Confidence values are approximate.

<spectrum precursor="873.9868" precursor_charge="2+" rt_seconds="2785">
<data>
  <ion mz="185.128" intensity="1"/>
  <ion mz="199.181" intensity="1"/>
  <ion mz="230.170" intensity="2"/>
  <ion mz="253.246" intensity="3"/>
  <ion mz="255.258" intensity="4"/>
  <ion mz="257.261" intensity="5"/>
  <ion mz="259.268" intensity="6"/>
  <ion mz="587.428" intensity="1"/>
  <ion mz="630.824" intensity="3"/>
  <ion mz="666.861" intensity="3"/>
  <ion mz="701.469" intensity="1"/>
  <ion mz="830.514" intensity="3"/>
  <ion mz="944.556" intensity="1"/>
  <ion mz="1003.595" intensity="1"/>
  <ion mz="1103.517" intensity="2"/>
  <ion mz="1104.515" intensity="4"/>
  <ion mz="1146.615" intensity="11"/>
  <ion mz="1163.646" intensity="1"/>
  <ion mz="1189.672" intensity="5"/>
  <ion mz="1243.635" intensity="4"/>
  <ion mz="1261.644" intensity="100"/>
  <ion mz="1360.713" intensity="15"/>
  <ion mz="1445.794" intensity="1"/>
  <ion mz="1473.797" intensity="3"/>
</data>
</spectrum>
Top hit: (tmt)-K(tmt)NEGGSDDVIIAA
Est. probability: 0.99
Other possibilities: none
Elemental formula: C69[13C]8H129N17[15N]2O26
Monoisotopic mass: 1745.9565 Da
Error: +1.4 ppm
Intensity explained: 80%
Cleavages seen: 8 of 12
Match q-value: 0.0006
From protein: Seed biotin-containing protein SBP65 (KIW84_057599, A0A9D4X1H4)
Protein's organism: Pisum sativum
Stretches of unproven order: S6-D7, I11-A13
Identified fragments: 1261.644 b8; 1360.713 b9; 1146.615 b7; 1243.635 b8-H2O; 830.514 b3; 1473.797 b10; 230.170 intact tag; 1445.794 a10; 185.128 int. IA; 701.469 b2; 587.428 b1; 944.556 b5

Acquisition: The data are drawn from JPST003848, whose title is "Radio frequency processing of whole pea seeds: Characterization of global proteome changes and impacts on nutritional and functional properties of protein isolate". The analysed material came from Lathyrus oleraceus subsp. oleraceus. Peptides were generated by digestion with trypsin. Spectrometer: Q Exactive.